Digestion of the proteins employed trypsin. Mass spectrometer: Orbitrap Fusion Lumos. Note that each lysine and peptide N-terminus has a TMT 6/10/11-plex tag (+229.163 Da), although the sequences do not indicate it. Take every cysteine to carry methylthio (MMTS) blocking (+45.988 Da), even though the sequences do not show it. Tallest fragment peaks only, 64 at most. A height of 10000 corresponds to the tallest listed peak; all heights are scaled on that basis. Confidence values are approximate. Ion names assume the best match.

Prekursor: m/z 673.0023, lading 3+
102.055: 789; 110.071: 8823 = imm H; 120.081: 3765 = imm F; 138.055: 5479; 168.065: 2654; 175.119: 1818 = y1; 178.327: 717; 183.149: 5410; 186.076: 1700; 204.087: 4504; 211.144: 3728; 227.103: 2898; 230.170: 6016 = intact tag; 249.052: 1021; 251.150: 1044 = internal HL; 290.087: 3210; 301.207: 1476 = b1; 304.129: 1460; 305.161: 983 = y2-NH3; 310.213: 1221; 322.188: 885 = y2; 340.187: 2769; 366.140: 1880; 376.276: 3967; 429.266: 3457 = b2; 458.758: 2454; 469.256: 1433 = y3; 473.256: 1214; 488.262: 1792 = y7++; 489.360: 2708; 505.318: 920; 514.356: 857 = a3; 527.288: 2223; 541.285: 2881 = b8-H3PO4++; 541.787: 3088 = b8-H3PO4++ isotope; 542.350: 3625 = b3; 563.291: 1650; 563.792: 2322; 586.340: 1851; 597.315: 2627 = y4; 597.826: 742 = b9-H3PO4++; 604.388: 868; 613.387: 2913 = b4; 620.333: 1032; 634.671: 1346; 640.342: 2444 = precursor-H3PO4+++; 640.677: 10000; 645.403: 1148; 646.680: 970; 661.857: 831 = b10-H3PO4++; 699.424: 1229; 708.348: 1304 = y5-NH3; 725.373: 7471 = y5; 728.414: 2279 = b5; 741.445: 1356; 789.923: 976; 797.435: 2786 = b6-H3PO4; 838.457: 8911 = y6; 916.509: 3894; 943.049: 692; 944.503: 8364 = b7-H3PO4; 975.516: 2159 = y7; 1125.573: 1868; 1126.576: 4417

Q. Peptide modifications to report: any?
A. Yes, it is modified: phosphorylation on S6.

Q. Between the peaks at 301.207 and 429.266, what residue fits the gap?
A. They sit 128.059 apart, and that matches glutamine (Q) (residue mass 128.059).

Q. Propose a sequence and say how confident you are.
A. AQLADS(ph)FHLQQFFR - almost certain, 99%

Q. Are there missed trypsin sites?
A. It has none.

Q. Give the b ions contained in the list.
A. b1, b2, b3, b4 and b5.

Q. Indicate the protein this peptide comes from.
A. Spectrin alpha chain, non-erythrocytic 1 (Sptan1, P16546), residues 567 to 580.